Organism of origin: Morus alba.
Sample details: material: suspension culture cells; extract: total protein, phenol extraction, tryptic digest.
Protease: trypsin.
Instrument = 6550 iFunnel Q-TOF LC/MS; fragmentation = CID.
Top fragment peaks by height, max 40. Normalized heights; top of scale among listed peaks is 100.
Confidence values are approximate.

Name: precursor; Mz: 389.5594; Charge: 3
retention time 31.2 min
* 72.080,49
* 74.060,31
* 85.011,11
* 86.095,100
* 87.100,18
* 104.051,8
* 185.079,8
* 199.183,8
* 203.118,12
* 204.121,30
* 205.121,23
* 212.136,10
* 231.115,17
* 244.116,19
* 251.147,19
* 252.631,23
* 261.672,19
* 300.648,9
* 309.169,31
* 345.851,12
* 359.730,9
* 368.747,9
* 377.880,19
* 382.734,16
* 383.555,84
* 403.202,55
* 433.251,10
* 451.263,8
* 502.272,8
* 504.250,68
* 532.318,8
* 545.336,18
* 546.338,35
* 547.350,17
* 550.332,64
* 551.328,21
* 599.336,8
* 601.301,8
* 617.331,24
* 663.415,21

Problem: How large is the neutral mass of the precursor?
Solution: 1165.656 Da, found by subtracting 1.00728 from the m/z and multiplying the difference by 3.

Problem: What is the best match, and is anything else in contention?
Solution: LHSLVLTNNR [very strong, 99%]

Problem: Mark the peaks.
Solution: imm. L/I 86.095; prec-H2O^3+ 383.555; y4 504.250; b5 550.332; y3 403.202; imm. V 72.080; y5^2+ 309.169; imm. T 74.060; y5 617.331; y4^2+ 252.631; b6 663.415; b2 251.147; y4-NH3^2+ 244.116; imm. L/I isotope 87.100; b7^2+ 382.734; b4-H2O 433.251; b4 451.263; b5-H2O 532.318

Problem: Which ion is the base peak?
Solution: Assignment for m/z 86.095: imm. L/I, i.e. the immonium ion of leucine or isoleucine.

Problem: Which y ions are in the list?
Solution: y3, y4 and y5.